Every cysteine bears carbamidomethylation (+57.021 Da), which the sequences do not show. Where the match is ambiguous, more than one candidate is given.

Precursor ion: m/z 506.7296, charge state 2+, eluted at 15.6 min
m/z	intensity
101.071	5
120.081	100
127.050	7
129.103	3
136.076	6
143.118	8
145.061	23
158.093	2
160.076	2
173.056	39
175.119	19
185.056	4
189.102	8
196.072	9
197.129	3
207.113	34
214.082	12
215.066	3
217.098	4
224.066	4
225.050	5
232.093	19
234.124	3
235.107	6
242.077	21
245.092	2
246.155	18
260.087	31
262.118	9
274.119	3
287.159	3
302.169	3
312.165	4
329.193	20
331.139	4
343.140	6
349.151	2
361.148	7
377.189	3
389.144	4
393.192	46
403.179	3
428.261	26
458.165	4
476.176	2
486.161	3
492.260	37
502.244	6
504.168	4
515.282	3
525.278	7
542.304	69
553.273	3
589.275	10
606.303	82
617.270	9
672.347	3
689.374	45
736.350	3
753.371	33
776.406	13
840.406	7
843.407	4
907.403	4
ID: DGSFNVM[Oxidation]AR
Confidence: 99%
Not ruled out: nothing close
Modifications: oxidation on M7 | From protein: Protein DIA2 (DIA2, Q08496) | Protein positions: 391-399 | Observed mass: 1011.445 Da | Order not fixed by the main ion series: D1-G2
Fragment assignments: 120.081 imm(F) | 606.303 y5+ | 542.304 y5-CH4SO+ | 393.192 y3+ | 689.374 y6-CH4SO+ | 173.056 b2+ | 492.260 y4+ | 207.113 internal SF-CO | 753.371 y6+ | 260.087 b3+ | 428.261 y4-CH4SO+ | 145.061 a2+ | 242.077 b3-H2O+ | 329.193 y3-CH4SO+ | 175.119 y1+ | 232.093 a3+ | 246.155 y2+ | 776.406 y7-CH4SO+ | 589.275 y5-NH3+ | 262.118 internal FN | 840.406 y7+ | 235.107 internal SF | 217.098 internal SF-H2O | 331.139 internal SFN-H2O | 389.144 b4-H2O+ | 504.168 b5-NH3+ | 377.189 y6++ | 736.350 y6-NH3+ | 234.124 internal FN-CO | 158.093 y1-NH3+ | 349.151 internal SFN

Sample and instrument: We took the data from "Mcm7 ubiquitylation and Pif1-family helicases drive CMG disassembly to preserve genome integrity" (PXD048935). Sampled organism(s): Saccharomyces cerevisiae. Proteins were proteolysed with trypsin. Instrument = Orbitrap Exploris 480.